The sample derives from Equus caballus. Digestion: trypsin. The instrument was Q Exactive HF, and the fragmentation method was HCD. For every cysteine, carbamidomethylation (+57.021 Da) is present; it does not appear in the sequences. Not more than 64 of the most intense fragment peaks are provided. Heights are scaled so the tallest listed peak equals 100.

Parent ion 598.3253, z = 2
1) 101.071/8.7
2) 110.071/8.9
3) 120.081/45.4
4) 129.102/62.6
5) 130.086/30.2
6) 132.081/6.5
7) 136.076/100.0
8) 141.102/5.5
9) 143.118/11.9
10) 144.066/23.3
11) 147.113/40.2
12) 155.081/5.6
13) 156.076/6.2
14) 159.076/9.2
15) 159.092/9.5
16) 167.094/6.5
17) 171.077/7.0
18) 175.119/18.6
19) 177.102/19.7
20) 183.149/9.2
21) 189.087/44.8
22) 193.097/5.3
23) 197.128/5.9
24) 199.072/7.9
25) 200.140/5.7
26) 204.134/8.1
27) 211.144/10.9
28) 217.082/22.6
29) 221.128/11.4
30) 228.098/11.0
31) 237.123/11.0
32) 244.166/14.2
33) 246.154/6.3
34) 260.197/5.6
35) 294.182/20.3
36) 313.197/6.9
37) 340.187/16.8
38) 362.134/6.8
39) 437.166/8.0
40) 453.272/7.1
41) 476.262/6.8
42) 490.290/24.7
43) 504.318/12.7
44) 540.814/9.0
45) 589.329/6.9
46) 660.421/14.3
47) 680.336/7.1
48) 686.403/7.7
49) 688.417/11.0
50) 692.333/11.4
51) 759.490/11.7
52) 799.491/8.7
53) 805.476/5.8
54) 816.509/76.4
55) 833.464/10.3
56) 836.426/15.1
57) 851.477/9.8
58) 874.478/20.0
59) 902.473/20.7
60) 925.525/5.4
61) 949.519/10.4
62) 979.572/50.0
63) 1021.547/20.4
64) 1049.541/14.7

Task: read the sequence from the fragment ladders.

Neutral mass 1194.636 Da (precursor m/z 598.3253, 2+).

Reading from the C-terminal end, the y series starts at water plus a proton (19.018):
y1 147.113: +128.095 = K
y2 294.182: +147.069 = F
y4 504.318: +210.136 = perhaps L/I + P (order unknown)
y5 660.421: +156.103 = R
y6 759.490: +99.069 = V
y7 816.509: +57.019 = G
y8 979.572: +163.063 = Y
Step from the last y ion to MH+: 216.07 = perhaps D + T, or E + S (order unknown)

b-ion series, N-terminus onward, starting at 1.007 (a proton):
b2 217.082: +216.075 = perhaps D + T, or E + S (order unknown)
b4 437.166: +220.084 = perhaps G + Y (order unknown)
b6 692.333: +255.167 = perhaps R + V (order unknown)
b8 902.473: +210.140 = perhaps L/I + P (order unknown)
b9 1049.541: +147.068 = F
Remainder from the last b ion to MH+ minus water: 128.09 = K

Partial sequence: [216.075]YGVR[210.140]FK.

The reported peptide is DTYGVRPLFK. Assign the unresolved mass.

216.075 Da is DT, whose residues add up to 216.075.
210.140 Da is PL, whose residues add up to 210.137.
Calculated mass 1194.640 Da; observed 1194.636 Da.

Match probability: 99%
Fragment assignments: F immonium 120.081 | y1-H2O 129.102 | y1-NH3 130.086 | Y immonium 136.076 | y1 147.113 | internal PL-CO 183.149 | a2 189.087 | b2-H2O 199.072 | internal PL 211.144 | b2 217.082 | y2 294.182 | internal GVR 313.197 | b3-H2O 362.134 | b4 437.166 | internal YGVR 476.262 | y8²⁺ 490.290 | y4 504.318 | y9²⁺ 540.814 | y5 660.421 | b6 692.333 | y6 759.490 | y7 816.509 | a8 874.478 | b8 902.473 | y8 979.572 | a9 1021.547 | b9 1049.541